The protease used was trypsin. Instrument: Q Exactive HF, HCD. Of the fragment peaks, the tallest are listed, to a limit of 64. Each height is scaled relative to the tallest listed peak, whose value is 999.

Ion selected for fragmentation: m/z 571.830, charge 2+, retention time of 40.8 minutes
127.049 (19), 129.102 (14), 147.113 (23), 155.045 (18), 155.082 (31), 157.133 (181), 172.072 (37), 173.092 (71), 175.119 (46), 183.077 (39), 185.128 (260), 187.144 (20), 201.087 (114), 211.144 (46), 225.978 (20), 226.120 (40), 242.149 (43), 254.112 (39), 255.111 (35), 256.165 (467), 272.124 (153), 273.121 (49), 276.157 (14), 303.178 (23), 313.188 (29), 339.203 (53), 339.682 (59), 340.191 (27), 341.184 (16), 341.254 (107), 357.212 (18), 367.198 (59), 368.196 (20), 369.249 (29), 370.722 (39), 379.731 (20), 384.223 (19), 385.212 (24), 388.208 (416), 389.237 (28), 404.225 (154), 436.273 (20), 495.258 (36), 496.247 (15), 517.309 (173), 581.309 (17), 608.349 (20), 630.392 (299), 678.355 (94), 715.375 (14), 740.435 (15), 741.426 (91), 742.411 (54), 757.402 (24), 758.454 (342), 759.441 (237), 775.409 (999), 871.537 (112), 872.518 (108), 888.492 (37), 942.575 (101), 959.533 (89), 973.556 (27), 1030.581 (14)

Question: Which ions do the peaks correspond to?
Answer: y1 at 175.119, y2 at 303.178, y3 at 404.225, y4 at 517.309, y5 at 630.392, y6 at 758.454, y6^2 at 379.731, y7 at 871.537, y7^2 at 436.273, y8 at 942.575, b2 at 201.087, b3 at 272.124, b4 at 385.212, y6-H2O at 740.435, y6-NH3 at 741.426, y6-H2O^2 at 370.722, b2-H2O at 183.077, b3-H2O at 254.112, b4-H2O at 367.198, b5-H2O at 495.258, a2 at 173.092, a4 at 357.212, int ALQ at 313.188, int AALQ at 384.223

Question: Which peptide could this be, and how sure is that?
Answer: EAALQLLTQR
Certainty: 99%
Next best: none
Likely interfering peptide: LAAIPPAFSTR [z=2] - b2 at 185.128, b3 at 256.165, b4 at 369.249, y6 at 678.355, y7 at 775.409, y8 at 888.492, y9 at 959.533